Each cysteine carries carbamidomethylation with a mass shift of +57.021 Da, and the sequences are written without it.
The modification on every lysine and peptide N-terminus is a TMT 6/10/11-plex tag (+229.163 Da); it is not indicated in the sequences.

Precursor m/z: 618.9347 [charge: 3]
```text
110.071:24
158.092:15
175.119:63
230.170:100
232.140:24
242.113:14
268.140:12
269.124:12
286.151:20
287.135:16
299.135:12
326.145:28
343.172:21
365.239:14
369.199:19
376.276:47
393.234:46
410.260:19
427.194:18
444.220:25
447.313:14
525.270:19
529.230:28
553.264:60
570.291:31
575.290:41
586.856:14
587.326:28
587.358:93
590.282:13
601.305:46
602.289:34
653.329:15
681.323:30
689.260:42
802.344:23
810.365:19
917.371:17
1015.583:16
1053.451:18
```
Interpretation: YCQEQDLCCHGR
Confidence in the match: 99%
Competing matches: nothing close
Molecular formula: C71[13C]4H116N23[15N]O25S3; Share of listed intensity explained: 50%; Bond coverage: 11 of 11; Residues whose order the peaks leave open: none
What each peak is: H immonium (110.071), y1-NH3 (158.092), y1 (175.119), tag ion (230.170), y2 (232.140), a1 (365.239), y3 (369.199), b1 (393.234), a2 (525.270), y4 (529.230), b2 (553.264), a3 (653.329), b3 (681.323), y5 (689.260), y6 (802.344), b4 (810.365), y7 (917.371), b6 (1053.451)

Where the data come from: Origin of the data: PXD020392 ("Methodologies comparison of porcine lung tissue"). Species of origin: Sus scrofa domesticus. Experimental condition: material: lung tissue; tmt mix: control and hydrogen sulfide inhalation lung samples; fraction: fraction 4. Proteolytic enzyme: trypsin. MS instrument: Orbitrap Fusion Lumos | fragmentation: HCD.